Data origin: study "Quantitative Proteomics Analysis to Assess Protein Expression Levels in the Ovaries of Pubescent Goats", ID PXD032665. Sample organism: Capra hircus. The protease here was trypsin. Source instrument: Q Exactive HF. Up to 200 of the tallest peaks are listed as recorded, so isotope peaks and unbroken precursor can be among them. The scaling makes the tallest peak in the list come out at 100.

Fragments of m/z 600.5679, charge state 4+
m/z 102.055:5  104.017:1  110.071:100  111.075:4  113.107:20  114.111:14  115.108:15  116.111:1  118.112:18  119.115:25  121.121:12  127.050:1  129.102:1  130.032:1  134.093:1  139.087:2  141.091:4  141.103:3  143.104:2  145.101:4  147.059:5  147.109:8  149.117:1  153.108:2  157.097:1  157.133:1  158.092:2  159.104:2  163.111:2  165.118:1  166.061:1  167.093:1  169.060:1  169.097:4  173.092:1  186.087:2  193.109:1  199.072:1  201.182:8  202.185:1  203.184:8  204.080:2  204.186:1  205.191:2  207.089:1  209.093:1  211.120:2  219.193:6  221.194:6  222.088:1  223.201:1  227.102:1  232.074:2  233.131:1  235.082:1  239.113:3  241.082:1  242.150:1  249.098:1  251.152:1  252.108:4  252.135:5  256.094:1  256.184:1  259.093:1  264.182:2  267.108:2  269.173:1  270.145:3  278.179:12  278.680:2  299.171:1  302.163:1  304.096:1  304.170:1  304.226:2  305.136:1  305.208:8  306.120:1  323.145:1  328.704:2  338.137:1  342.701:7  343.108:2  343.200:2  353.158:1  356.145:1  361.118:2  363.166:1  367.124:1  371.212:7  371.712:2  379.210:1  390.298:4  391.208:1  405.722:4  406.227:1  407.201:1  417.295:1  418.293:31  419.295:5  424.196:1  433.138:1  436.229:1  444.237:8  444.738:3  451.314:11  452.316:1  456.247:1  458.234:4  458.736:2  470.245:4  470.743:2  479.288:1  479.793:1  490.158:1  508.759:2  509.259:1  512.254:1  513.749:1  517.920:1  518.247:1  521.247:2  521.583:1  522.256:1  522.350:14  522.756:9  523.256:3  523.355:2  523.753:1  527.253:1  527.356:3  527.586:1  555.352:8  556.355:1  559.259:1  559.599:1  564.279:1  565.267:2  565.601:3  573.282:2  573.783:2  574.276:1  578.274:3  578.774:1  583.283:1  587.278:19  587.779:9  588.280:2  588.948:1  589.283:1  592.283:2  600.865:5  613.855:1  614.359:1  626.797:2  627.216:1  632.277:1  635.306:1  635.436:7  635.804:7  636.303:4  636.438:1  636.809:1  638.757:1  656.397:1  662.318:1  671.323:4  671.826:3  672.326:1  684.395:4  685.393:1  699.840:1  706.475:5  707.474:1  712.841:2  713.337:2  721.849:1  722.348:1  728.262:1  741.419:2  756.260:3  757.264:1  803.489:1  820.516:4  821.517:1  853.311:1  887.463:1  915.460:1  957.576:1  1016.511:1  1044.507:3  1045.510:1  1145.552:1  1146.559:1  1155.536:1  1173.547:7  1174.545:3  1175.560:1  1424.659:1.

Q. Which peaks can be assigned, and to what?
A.
- y1 +K(itraq8), 451.31
- y2 +A, 522.35
- y3 +L, 635.44
- y4 +A, 706.48
- y5 +N, 820.52
- y6 +H, 957.58
- y6++, 479.29
- y9++ +PAT, 613.86
- b1 +(itraq8)-I, 418.29
- b2 +H, 555.35
- b2++, 278.18
- b3 +E, 684.40
- b3++, 342.70
- b4 +G, 741.42
- b4++, 371.21
- b5 +C(pam), 915.46
- b5++, 458.23
- b6 +E, 1044.51
- b6++, 522.76
- b7 +E, 1173.55
- b7++, 587.28
- b8++ +P, 635.80
- b9++ +A, 671.32
- b10++ +T, 721.85
- b11+++ +H, 527.25
- b12+++ +N, 565.27
- b13+++ +A, 588.95
- y5-NH3, 803.49
- b2-H2O++, 269.17
- b6-H2O++, 513.75
- b7-H2O, 1155.54
- b7-H2O++, 578.27
- b8-H2O++, 626.80
- b9-H2O++, 662.32
- b10-H2O, 1424.66
- b10-H2O++, 712.84
- a1, 390.30
- a2, 527.36
- a3, 656.40
- a5, 887.46
- a6, 1016.51
- a7, 1145.55
- int. PA-CO, 141.10
- int. NA-CO, 158.09
- int. PA, 169.10
- int. AT, 173.09
- int. NA, 186.09
- int. GC(pam)-CO, 204.08
- int. EP-H2O, 209.09
- int. TH-CO, 211.12
- int. EP, 227.10
- int. GC(pam), 232.07
- int. TH, 239.11
- int. EE-H2O, 241.08
- int. HE-H2O, 249.10
- int. HN, 252.11
- int. PAT-H2O, 252.14
- int. EE, 259.09
- int. HE, 267.11
- int. PAT, 270.15
- int. NAL, 299.17
- int. C(pam)E, 304.10
- int. HNA, 323.15
- int. EGC(pam)-H2O, 343.11
- int. EEP, 356.15
- int. EGC(pam), 361.12
- int. PATH, 407.20
- int. C(pam)EE, 433.14
- int. HNAL, 436.23
- int. EGC(pam)E, 490.16
- int. PATHN, 521.25
- int. PATHNA, 592.28
- immonium E, 102.06
- immonium H, 110.07
- tag reporter, 113.11
- tag reporter, 114.11
- tag reporter, 115.11
- tag reporter, 116.11
- tag reporter, 118.11
- tag reporter, 119.12
- tag reporter, 121.12
- immonium H 13C, 111.08
- b2++ 13C, 278.68
- b3++ 13C, 343.20
- b4++ 13C, 371.71
- b1 13C, 419.30
- y1 13C, 452.32
- b5++ 13C, 458.74
- y6++ 13C, 479.79
- b6++ 13C, 523.26
- y2 13C, 523.36
- b6++ 13C2, 523.75
- b11+++ 13C, 527.59
- b2 13C, 556.36
- b12+++ 13C, 565.60
- b7-H2O++ 13C, 578.77
- b7++ 13C, 587.78
- b7++ 13C2, 588.28
- b13+++ 13C, 589.28
- y9++ 13C, 614.36
- b8++ 13C, 636.30
- y3 13C, 636.44
- b8++ 13C2, 636.81
- b9++ 13C, 671.83
- b9++ 13C2, 672.33
- b3 13C, 685.39
- y4 13C, 707.47
- b10-H2O++ 13C, 713.34
- b10++ 13C, 722.35
- y5 13C, 821.52
- b6 13C, 1045.51
- a7 13C, 1146.56
- b7 13C, 1174.55

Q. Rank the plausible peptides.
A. (itraq8)-IHEGC(pam)EEPATHNALAK(itraq8)
Certainty: 0.90

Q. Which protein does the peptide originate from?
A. Clathrin heavy chain (CLTC, A0A452G538), residues 866 to 881 (other genes whose proteins hold it: 4).

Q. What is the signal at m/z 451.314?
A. The peak at m/z 451.314 comes from y1, that is, the last residue (K), charge 1+.

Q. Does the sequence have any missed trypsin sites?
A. There are none.